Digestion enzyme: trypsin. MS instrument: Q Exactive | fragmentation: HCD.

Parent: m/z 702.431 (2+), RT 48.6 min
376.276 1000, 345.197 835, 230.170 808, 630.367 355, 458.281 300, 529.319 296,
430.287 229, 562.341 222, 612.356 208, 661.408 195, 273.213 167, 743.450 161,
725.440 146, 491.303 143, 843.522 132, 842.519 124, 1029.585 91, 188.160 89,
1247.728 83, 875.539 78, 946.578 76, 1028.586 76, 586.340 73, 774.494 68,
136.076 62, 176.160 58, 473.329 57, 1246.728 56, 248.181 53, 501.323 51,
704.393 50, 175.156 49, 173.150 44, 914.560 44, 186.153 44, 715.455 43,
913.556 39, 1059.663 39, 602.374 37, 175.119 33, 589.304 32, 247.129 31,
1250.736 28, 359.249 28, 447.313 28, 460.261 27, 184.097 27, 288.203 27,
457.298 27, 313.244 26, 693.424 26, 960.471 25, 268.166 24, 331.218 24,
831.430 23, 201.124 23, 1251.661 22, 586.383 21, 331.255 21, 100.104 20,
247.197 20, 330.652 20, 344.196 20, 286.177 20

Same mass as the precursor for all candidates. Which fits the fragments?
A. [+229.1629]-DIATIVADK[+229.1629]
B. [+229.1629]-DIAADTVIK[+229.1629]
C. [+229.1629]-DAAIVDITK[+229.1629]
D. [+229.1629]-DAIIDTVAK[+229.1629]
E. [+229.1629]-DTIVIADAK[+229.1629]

A, [+229.1629]-DIATIVADK[+229.1629].

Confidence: 99%
Peaks accounted for:
m/z 230.170: whole tag
m/z 268.166: IAT-H2O internal
m/z 286.177: IAT internal
m/z 345.197: b1
m/z 359.249: y1-NH3
m/z 376.276: y1
m/z 430.287: a2
m/z 458.281: b2
m/z 491.303: y2
m/z 501.323: a3
m/z 529.319: b3
m/z 562.341: y3
m/z 602.374: a4
m/z 612.356: b4-H2O
m/z 630.367: b4
m/z 661.408: y4
m/z 693.424: parent-H2O 2+
m/z 715.455: a5
m/z 725.440: b5-H2O
m/z 743.450: b5
m/z 774.494: y5
m/z 842.519: b6
m/z 843.522: b6 13C
m/z 875.539: y6
m/z 913.556: b7
m/z 914.560: b7 13C
m/z 946.578: y7
m/z 1028.586: b8
m/z 1029.585: b8 13C
m/z 1059.663: y8